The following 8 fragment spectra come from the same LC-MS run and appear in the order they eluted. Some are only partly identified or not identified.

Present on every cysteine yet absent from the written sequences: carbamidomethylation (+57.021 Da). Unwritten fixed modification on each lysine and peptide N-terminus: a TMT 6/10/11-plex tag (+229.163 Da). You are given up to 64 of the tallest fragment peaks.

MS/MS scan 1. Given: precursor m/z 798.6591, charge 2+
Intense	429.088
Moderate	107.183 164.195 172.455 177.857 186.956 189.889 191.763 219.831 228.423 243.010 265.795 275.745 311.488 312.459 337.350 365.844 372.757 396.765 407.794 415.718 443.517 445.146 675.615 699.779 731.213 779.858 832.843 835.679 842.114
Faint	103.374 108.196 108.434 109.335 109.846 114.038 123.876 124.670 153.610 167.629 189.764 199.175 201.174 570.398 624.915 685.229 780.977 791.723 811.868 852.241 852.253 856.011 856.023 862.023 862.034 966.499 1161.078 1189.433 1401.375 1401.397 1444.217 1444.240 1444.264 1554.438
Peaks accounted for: -
Interpretation: unknown

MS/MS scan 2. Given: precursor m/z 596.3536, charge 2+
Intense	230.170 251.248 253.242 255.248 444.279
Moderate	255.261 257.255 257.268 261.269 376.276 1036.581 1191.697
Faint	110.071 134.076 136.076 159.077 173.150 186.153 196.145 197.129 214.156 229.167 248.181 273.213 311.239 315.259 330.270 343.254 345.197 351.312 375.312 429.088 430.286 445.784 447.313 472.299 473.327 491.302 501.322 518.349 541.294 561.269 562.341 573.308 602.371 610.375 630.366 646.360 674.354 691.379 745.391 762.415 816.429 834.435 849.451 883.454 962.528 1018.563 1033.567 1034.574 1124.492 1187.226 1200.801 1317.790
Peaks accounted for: y(1) +K 376.28, y(2) +D 491.30, y(3) +A 562.34, y(4) +E 691.38, y(5) +A 762.42, y(6) +S 849.45, b(1) +L 343.25, b(2) +S 430.29, b(3) +A 501.32, b(4) +E 630.37, b(6) +AD 816.43, y(4)-17 674.35, y(5)-17 745.39, a(1) 315.26, a(3) 473.33, a(4) 602.37, precursor 1191.70, whole tag 230.17
Interpretation: LSAEADK
Conf.: 85%
Other contenders: nothing close

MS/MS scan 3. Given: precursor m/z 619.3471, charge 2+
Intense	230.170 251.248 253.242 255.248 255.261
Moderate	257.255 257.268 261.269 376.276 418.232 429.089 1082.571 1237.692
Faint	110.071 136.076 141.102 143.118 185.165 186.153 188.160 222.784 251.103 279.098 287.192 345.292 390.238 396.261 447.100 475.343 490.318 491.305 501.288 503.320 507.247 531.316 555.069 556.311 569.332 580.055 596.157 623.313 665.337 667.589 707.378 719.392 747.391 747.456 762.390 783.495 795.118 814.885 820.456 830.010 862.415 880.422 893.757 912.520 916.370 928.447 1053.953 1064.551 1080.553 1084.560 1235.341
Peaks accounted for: y(1) +K 376.28, y(2) +D 491.31, y(4) +SE 707.38, y(5) +L 820.46, b(1) +G 287.19, b(2) +M 418.23, b(3) +L 531.32, b(5) +SE 747.39, b(6) +D 862.42, a(2) 390.24, a(3) 503.32, a(5) 719.39, precursor 1237.69, whole tag 230.17
Interpretation: GMLSEDK
Conf.: 60%
Other contenders: nothing close

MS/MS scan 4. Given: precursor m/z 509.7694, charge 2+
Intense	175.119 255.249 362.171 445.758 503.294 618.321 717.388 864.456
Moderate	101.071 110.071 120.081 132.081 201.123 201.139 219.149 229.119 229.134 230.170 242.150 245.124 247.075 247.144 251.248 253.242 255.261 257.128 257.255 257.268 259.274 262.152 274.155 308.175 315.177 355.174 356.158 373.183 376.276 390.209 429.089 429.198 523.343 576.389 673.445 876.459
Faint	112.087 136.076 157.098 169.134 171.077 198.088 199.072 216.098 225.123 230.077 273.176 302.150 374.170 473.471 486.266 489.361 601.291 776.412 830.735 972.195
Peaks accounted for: -
Interpretation: none found

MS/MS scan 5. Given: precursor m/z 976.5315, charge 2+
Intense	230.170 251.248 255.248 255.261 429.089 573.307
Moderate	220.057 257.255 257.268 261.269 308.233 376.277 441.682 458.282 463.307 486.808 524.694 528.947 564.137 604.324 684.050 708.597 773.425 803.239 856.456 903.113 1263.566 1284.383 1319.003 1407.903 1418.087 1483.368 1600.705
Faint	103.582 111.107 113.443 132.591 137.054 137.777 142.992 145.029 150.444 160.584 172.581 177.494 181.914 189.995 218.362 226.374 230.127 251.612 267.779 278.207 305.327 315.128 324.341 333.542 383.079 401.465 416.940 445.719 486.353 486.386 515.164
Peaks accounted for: y(1) +K 376.28, y(2) +S 463.31, b(2) +VE 458.28, b(3) +D 573.31, b(5) +LS 773.43, b(9) 1263.57, b(6)-18 856.46, whole tag 230.17
Interpretation: VEDLSTCNDLISK
Conf.: 70%
Other contenders: nothing close

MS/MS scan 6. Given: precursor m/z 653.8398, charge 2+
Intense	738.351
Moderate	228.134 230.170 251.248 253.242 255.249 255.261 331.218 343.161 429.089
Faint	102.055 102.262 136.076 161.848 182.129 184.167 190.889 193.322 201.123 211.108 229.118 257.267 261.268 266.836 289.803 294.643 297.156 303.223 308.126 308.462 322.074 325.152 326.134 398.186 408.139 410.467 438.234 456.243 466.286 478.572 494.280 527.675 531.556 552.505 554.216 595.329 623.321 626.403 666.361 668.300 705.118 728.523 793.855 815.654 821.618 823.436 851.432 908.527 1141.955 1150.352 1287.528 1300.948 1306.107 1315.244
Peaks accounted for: y(3) +YRR 494.28, y(4) +T 595.33, b(1) +T 331.22, a(1) 303.22, imm E 102.06, imm Y 136.08, whole tag 230.17
Interpretation: THDETYRR
Conf.: 35%
Other contenders: nothing close

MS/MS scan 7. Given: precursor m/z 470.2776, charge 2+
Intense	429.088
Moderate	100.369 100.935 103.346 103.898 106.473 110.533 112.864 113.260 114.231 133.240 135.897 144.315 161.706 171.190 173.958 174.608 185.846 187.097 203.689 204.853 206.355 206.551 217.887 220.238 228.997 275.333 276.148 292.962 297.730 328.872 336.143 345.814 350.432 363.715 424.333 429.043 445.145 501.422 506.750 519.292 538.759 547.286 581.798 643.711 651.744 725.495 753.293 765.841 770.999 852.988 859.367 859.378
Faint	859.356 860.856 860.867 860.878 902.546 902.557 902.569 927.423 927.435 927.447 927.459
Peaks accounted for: -
Interpretation: no peptide assigned

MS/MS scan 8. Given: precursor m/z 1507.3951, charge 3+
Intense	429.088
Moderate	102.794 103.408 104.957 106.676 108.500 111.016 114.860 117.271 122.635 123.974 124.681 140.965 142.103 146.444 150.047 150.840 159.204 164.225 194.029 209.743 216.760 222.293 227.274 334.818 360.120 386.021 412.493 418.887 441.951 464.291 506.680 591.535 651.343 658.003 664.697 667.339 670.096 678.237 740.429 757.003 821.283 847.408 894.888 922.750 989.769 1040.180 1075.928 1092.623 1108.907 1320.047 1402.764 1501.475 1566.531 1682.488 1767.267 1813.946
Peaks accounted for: -
Interpretation: no confident match

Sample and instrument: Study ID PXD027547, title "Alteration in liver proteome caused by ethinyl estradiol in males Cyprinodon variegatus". Material from Cyprinodon variegatus was analysed. Digest: trypsin. Note that the instrument was LTQ Orbitrap Elite.